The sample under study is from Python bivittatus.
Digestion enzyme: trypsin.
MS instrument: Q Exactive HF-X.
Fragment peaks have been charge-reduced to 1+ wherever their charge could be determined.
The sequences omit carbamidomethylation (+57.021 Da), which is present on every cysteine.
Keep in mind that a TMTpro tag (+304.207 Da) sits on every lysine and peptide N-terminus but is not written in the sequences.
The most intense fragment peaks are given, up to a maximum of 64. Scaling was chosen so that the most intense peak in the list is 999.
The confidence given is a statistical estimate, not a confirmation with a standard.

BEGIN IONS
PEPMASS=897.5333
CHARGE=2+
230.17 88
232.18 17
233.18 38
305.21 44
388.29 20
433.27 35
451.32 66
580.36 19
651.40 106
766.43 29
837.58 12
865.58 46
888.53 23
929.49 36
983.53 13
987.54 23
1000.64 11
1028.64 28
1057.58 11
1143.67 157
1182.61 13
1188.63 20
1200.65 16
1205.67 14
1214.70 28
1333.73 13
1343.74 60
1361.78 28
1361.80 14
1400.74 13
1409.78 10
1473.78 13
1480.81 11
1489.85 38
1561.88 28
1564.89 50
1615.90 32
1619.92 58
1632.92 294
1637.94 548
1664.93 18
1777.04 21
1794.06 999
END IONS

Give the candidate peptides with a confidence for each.
1. QKYDAEK, 0.99

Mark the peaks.
| m/z | ion |
|---|---|
| 305.21 | whole tag |
| 433.27 | b(1) |
| 451.32 | y(1) |
| 580.36 | y(2) |
| 651.40 | y(3) |
| 766.43 | y(4) |
| 837.58 | a(2) |
| 865.58 | b(2) |
| 888.53 | precursor-H2O^2+ |
| 929.49 | y(5) |
| 1000.64 | a(3) |
| 1028.64 | b(3) |
| 1143.67 | b(4) |
| 1214.70 | b(5) |
| 1343.74 | b(6) |
| 1361.80 | y(6) |
| 1794.06 | precursor |

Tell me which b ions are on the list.
b1, b2, b3, b4, b5 and b6.

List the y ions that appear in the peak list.
y1, y2, y3, y4, y5 and y6.